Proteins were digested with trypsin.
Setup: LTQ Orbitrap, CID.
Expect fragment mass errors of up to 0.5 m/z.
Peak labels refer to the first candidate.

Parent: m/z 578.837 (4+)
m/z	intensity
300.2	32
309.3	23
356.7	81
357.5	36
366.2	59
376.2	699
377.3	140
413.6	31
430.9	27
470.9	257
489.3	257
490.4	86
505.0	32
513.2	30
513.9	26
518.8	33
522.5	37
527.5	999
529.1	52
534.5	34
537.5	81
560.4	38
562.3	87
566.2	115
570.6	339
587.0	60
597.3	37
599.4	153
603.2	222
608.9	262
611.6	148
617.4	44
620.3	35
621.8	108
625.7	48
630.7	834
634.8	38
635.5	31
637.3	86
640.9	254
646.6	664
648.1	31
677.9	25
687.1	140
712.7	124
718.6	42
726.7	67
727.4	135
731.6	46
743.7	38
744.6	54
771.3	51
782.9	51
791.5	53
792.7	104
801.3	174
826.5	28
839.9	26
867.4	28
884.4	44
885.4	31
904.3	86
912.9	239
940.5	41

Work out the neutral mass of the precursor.
2311.319 Da, found by subtracting 1.00728 from the m/z and multiplying the difference by 4.

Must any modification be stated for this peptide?
Yes. To report: a TMT 6/10/11-plex tag on the N-terminus and a TMT 6/10/11-plex tag on K17.

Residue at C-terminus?
Lysine, written K.

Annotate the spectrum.
| m/z | ion |
|---|---|
| 376.2 | y1 |
| 377.3 | y1 iso1 |
| 470.9 | b7++ |
| 489.3 | y2 |
| 490.4 | y2 iso1 |
| 527.5 | b8++ |
| 537.5 | y7++ |
| 570.6 | b9++ |
| 587.0 | y8++ |
| 599.4 | b4 |
| 611.6 | b10-H2O++ |
| 617.4 | y3 |
| 630.7 | y9++ |
| 687.1 | y10++ |
| 731.6 | y4 |
| 801.3 | y12++ |
| 826.5 | b6 |
| 912.9 | b15++ |
| 940.5 | b7 |

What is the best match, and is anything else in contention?
[TMT6plex]-ALNALNNLSVNVENQIK[TMT6plex]
Confidence: 99%